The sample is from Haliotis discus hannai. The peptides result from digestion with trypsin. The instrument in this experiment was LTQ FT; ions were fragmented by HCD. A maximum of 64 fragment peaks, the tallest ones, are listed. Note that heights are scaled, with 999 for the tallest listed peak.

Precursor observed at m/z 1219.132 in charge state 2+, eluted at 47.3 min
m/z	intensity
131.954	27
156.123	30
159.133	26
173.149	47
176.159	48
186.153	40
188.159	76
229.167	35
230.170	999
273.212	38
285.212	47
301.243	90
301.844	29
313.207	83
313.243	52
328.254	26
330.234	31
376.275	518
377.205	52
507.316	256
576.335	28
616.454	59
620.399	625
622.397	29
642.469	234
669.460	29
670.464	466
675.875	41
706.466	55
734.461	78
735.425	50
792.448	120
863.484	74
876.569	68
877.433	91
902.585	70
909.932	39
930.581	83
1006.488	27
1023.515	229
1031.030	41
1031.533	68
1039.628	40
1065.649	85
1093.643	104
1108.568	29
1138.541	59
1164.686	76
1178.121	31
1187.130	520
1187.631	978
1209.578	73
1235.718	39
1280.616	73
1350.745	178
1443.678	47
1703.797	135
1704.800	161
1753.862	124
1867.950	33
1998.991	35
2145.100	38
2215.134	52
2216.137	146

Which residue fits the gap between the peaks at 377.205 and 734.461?
Gap: 357.256 | Match: lysine (K) with a TMT 6/10/11-plex tag | Residue mass: 357.258

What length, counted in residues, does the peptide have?
15 residues long.

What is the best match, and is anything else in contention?
(+229.16)-M(+15.99)K(+229.16)PYYAADC(+57.02)AGDLMK(+229.16), 99%

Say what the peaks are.
intact tag = 230.170 | y1+ = 376.275 | b1+ = 377.205 | y2+ = 507.316 | y3+ = 620.399 | b2-CH4SO+ = 670.464 | a2+ = 706.466 | b2+ = 734.461 | y4+ = 735.425 | y5+ = 792.448 | y6+ = 863.484 | b4-CH4SO+ = 930.581 | y7-NH3+ = 1006.488 | y7+ = 1023.515 | y14++ = 1031.030 | y14++ M+1 = 1031.533 | b5-CH4SO+ = 1093.643 | y8+ = 1138.541 | b6-CH4SO+ = 1164.686 | parent-CH4SO++ = 1187.130 | parent-CH4SO++ M+1 = 1187.631 | y9+ = 1209.578 | b7-CH4SO+ = 1235.718 | y10+ = 1280.616 | b8-CH4SO+ = 1350.745 | y11+ = 1443.678 | y13+ = 1703.797 | y13+ M+1 = 1704.800 | b12-CH4SO+ = 1753.862

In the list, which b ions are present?
b1 and b2.

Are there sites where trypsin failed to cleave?
No.

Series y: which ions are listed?
y1, y2, y3, y4, y5, y6, y7, y8, y9, y10, y11, y13 and y14.